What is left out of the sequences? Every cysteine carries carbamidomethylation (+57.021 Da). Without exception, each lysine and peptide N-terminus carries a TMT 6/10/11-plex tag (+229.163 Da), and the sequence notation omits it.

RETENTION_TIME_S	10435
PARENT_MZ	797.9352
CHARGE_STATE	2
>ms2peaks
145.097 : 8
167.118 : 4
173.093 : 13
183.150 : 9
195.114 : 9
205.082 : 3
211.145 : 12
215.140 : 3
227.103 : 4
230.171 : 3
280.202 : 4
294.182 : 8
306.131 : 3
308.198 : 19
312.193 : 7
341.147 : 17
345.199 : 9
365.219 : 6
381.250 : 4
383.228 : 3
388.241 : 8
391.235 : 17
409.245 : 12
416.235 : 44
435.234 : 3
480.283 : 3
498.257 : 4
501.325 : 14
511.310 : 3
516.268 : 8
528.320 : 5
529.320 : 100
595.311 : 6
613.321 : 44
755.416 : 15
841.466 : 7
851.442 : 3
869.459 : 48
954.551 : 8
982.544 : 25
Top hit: DAIPENLPPLTAD
ID confidence: almost certain
PTMs: only the fixed ones
Theoretical neutral mass: 1593.8453 Da
Error: +6.6 ppm
Share of listed intensity explained: 93%
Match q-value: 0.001
Organism: Bos taurus
Termini: one end was not made by the enzyme
Order taken from the database: P4-E5, P9-L10, A12-D13
Labelled peaks: 529.32 is b3, 869.46 is b6, 416.24 is b2, 613.32 is y6, 982.54 is b7, 308.20 is int. LPP, 341.15 is int. PEN, 755.42 is b5, 501.33 is a3, 173.09 is int. TA, 211.15 is int. IP, 409.25 is int. PPLT, 183.15 is int. IP-CO, 345.20 is b1, 195.11 is int. PP, 388.24 is a2, 145.10 is int. TA-CO, 954.55 is a7, 294.18 is int. PLT-H2O, 516.27 is y5, 841.47 is a6, 312.19 is int. PLT, 595.31 is y6-H2O, 227.10 is int. PE, 167.12 is int. PP-CO, 498.26 is y5-H2O, 851.44 is b6-H2O, 511.31 is b3-H2O, 480.28 is int. PPLTA, 306.13 is y3, 230.17 is cleaved tag, 383.23 is int. PLTA, 215.14 is int. LT, 205.08 is y2

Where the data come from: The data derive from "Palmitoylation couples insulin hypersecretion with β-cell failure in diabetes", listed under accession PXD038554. The sample comes from Mus musculus. The sample: material: pancreatic islets; extract: acyl-RAC palmitoylated protein enrichment. The proteins were cleaved with trypsin. The mass spectrometer was Q Exactive HF.